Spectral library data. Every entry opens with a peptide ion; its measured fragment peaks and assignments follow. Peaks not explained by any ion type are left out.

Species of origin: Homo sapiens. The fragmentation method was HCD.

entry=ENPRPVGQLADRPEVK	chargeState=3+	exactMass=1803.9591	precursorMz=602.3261
[129.10 34] y1-H2O
[130.09 19] y1-NH3
[147.11 31] y1
[186.09 2] int GQ
[226.08 19] b2-H2O
[227.10 2] int PE
[228.17 12] y2-H2O
[244.09 10] b2
[246.18 100] y2
[254.16 2] int PR
[314.69 9] y5 2+
[383.20 9] int RPE
[472.28 3] y4
[479.23 7] b4-H2O
[497.25 2] b4
[559.31 2] y15 3+
[596.32 3] parent-H2O 3+
[596.66 9] parent-NH3 3+
[628.38 9] y5
[635.36 3] int PRPVGQ
[675.36 2] b6-H2O
[715.88 3] b13 2+
[743.41 12] y6
[750.39 3] b7
[771.40 9] b14-H2O 2+
[780.40 39] b14 2+
[796.43 6] y7-H2O
[814.44 25] y7
[820.92 3] b15-H2O 2+
[829.93 8] b15 2+
[860.44 11] b8-H2O
[861.43 7] b8-NH3
[878.45 16] b8
[927.52 9] y8
[1177.59 9] b11
//
Confidence: 99%

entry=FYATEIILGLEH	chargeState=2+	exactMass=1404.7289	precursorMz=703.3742
[110.07 7] imm. H
[120.08 42] imm. F
[136.08 51] imm. Y
[156.08 25] y1
[267.11 9] y2-H2O
[283.15 100] a2
[285.12 17] y2
[311.14 35] b2
[382.18 7] b3
[455.23 41] y4
[568.31 31] y5
[681.39 10] y6
[794.48 30] y7
[1024.57 12] y9
[1095.61 28] y10
//
Confidence: 99%

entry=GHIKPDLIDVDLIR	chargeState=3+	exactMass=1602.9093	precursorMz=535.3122
[110.07 2] imm. H
[167.09 9] a2
[175.12 15] y1
[195.09 40] b2
[201.12 3] int DL-CO
[229.12 5] int DL
[288.21 3] y2
[308.17 15] b3
[315.67 2] b6-H2O 2+
[324.68 8] b6 2+
[330.13 3] int DVD
[372.22 6] b7-H2O 2+
[381.22 13] b7 2+
[401.29 23] y3
[436.27 6] b4
[437.76 4] b8 2+
[443.22 2] int IDVD
[495.28 8] b9 2+
[516.32 36] y4
[584.83 2] y10 2+
[615.38 31] y5
[630.34 8] b6-H2O
[648.35 7] b6
[730.41 100] y6
[733.44 5] a7
[761.43 31] b7
[843.50 15] y7
[874.52 2] b8
[956.59 4] y8
[989.54 4] b9
//
Confidence: 99%